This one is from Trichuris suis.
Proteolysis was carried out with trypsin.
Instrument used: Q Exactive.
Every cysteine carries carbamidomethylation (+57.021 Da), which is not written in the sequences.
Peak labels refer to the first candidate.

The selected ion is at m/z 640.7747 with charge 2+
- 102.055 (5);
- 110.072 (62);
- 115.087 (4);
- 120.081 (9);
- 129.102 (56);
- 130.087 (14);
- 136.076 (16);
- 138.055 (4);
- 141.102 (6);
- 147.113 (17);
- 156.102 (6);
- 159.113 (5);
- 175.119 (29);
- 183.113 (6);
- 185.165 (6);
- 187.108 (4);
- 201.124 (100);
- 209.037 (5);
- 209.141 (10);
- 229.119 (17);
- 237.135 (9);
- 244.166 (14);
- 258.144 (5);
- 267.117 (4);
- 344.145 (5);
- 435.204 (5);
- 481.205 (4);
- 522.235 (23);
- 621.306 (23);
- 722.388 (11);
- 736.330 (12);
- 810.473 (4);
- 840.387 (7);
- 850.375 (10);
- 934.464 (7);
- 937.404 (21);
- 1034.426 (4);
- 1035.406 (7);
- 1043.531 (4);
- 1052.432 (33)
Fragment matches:
y1	175.119
y3	435.204
y4	522.235
y5	621.306
y6	736.330
y7	850.375
y8	937.404
y9	1052.432
b2	229.119
b3	344.145
y9-H2O	1034.426
y9-NH3	1035.406
a2	201.124
int(VS-CO)	159.113
int(VS)	187.108
Imm-E	102.055
Best match: DIDSNDVSMER - secure
PTMs: none
Molecular formula: C49H81N15O23S
Theoretical neutral mass: 1279.5350 Da
Precursor mass error: -0.2 ppm
Bonds covered: 8 of 10
Protein's organism: Trichuris suis
Neutral mass: 1279.535 Da
Residues the ladder does not order: D1-I2, M9-E10